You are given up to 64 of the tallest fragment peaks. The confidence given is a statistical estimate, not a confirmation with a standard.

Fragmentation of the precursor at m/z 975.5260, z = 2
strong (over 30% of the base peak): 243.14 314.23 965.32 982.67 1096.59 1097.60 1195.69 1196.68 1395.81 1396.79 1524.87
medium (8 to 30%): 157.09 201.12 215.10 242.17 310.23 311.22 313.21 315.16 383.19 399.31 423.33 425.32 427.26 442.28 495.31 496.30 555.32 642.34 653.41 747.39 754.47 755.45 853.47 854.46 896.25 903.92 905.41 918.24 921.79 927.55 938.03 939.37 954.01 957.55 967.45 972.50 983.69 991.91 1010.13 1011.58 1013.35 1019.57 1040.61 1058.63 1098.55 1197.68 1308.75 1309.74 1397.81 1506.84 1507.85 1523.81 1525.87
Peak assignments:
- 310.23: y2+
- 423.33: y3+
- 653.41: y5+
- 754.47: y6+
- 853.47: y7+
- 982.67: y8+
- 1096.59: y9+
- 1195.69: y10+
- 1308.75: y11+
- 1395.81: y12+
- 1523.81: y13+
- 243.14: b2+
- 314.23: b3+
- 427.26: b4+
- 555.32: b5+
- 642.34: b6+
- 755.45: b7+
- 1506.84: y13-NH3+
- 215.10: a2+
- 399.31: a4+
- 983.69: y8+ M+1
- 1507.85: y13-NH3+ M+1
Possible peptides:
1) LEALQSIVNEVTTELYK - confident
Mods: none | Chemical formula: C87H144N20O30 | Calculated monoisotopic mass: 1949.0357 Da | Explained intensity: 44% | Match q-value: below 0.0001 | Protein: Chaperone protein DnaK (dnaK, A9A135) | Residues: 566-582 | Stretches of unproven order: L1-E2, T13-E14, Y16-K17

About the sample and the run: In terms of species, the sample is from Nitrosopumilus maritimus SCM1. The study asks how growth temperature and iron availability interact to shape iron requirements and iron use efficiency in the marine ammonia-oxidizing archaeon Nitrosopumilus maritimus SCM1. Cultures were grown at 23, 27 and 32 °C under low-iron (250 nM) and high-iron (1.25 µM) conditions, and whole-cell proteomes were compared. Recorded for this sample: strain: SCM1; material: whole cells; medium: trace metal clean medium with 1 mM ammonia. The digest was prepared with trypsin. Measured on Orbitrap Fusion. MS2 resolution: low (0.5 m/z tolerance).